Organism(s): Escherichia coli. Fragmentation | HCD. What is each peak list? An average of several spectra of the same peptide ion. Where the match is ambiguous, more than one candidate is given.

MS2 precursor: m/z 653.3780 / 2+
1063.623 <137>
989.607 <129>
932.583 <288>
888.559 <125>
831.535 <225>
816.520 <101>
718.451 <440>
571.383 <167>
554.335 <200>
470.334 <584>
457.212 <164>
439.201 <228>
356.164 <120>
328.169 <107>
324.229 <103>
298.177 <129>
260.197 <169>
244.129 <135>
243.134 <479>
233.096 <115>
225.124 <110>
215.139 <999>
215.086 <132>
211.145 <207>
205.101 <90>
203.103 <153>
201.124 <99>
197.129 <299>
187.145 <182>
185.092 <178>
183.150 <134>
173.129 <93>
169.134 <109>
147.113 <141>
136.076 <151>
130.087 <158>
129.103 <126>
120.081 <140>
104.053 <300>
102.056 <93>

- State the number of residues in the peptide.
  Its length is 11 residues.

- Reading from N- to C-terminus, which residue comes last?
  Lysine [K].

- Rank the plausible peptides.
  ELMTIFTPIIK (secure, 99%)

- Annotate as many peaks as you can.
  102.056: a_1
104.053: Imm-M
120.081: Imm-F
129.103: y_1-H2O
130.087: y_1-NH3
147.113: y_1
183.150: internal PI-CO
205.101: internal MT-CO
211.145: internal PI
215.086: internal MT-H2O
215.139: a_2
225.124: b_2-H2O
233.096: internal MT
243.134: b_2
260.197: y_2
324.229: internal PII
356.164: b_3-H2O
457.212: b_4-H2O
470.334: y_4
571.383: y_5
718.451: y_6
831.535: y_7
932.583: y_8
1063.623: y_9

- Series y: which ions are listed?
  y1, y2, y4, y5, y6, y7, y8 and y9.

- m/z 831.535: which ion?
  m/z 831.535, ion y_7, the last 7 residues (IFTPIIK), charge 1+.

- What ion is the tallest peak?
  That peak, m/z 215.139, is a_2: the first 2 residues (EL), charge 1+, minus CO.

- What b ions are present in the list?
  b2.